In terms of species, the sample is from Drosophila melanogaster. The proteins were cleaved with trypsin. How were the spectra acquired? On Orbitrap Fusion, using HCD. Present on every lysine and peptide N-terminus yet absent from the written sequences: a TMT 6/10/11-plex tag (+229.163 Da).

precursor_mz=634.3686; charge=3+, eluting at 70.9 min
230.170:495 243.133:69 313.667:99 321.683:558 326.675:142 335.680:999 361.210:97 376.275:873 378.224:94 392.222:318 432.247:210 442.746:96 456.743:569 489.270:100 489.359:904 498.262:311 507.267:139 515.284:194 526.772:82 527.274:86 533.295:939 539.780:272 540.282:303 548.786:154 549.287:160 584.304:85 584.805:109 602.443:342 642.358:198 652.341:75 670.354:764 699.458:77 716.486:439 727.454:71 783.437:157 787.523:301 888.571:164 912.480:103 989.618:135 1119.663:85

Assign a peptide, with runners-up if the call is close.
MATHLETTANLLK [confident, 99%]

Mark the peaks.
335.68,b4²⁺
533.30,b3
489.36,y2
376.28,y1
670.35,b4
456.74,b6²⁺
230.17,tag ion
716.49,y4
602.44,y3
392.22,b5²⁺
498.26,b7-H2O²⁺
787.52,y5
432.25,b2
642.36,a4
515.28,b3-H2O
888.57,y6
549.29,b8-H2O²⁺+i
783.44,b5
548.79,b8-H2O²⁺
326.68,b4-H2O²⁺
507.27,b7²⁺
989.62,y7
584.81,b9-H2O²⁺+i
912.48,b6
361.21,b1
584.30,b9-H2O²⁺
699.46,y4-NH3
652.34,b4-H2O
243.13,int(LE)